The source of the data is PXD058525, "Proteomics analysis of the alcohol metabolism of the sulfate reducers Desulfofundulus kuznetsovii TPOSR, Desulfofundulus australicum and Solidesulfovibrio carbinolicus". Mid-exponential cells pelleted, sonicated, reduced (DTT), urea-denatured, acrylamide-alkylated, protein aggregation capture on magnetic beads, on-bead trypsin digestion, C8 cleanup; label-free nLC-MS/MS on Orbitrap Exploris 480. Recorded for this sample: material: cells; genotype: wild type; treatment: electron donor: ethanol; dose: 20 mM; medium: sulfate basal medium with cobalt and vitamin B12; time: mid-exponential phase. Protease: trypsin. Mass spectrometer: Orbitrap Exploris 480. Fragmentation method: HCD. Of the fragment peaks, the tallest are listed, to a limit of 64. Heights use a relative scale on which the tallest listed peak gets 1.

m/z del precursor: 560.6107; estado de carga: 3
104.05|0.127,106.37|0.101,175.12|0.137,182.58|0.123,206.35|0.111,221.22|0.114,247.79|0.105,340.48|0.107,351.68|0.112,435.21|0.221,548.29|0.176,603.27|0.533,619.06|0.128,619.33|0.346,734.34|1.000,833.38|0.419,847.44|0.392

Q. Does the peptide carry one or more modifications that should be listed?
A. None to report.

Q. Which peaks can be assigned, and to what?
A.
* 104.05 = M immonium
* 175.12 = y1+
* 435.21 = y3+
* 548.29 = y4+
* 603.27 = b5+
* 619.33 = y5+
* 833.38 = b7+
* 847.44 = y7+

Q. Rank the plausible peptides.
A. HNFGFMVLDALMER 0.99

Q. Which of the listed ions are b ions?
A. b5 and b7.

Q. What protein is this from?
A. Peptidyl-tRNA hydrolase (pth, A0A4P6HM29, Solidesulfovibrio carbinolicus), residues 22 to 35.